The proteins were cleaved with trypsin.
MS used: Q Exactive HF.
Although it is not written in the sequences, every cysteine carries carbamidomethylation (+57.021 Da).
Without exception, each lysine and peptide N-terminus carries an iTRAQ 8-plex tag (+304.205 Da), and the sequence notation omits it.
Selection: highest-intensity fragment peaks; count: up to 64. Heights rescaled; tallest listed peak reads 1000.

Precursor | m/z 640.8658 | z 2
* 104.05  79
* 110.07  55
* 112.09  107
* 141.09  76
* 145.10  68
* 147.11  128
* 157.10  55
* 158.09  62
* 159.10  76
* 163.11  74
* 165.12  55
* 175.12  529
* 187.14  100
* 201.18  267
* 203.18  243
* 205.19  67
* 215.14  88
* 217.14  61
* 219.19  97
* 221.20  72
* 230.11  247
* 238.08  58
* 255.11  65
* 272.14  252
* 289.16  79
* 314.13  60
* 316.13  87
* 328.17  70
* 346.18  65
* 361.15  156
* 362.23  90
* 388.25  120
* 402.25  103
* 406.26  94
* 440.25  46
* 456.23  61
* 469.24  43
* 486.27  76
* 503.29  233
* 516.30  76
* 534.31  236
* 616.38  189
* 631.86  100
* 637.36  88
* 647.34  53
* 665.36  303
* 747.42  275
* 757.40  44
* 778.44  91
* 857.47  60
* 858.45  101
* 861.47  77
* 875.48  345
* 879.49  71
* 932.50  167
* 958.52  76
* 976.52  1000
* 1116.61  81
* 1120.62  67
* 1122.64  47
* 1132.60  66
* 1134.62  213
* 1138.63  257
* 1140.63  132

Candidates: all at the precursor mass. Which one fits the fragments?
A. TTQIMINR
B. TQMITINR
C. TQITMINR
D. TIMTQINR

Option B, TQMITINR.

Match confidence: firm, 99%
Peak assignments: immonium M 104.05 | immonium R-NH3 112.09 | y1-NH3 158.09 | y1 175.12 | internal IT-CO 187.14 | internal IT 215.14 | y2-NH3 272.14 | y2 289.16 | internal MIT-H2O 328.17 | internal MIT 346.18 | y3 402.25 | b1 406.26 | y4-NH3 486.27 | y4 503.29 | b2-H2O 516.30 | b2 534.31 | y5 616.38 | parent-H2O++ 631.86 | a3 637.36 | b3-H2O 647.34 | b3 665.36 | y6 747.42 | b4 778.44 | y7-H2O 857.47 | y7-NH3 858.45 | b5-H2O 861.47 | y7 875.48 | b5 879.49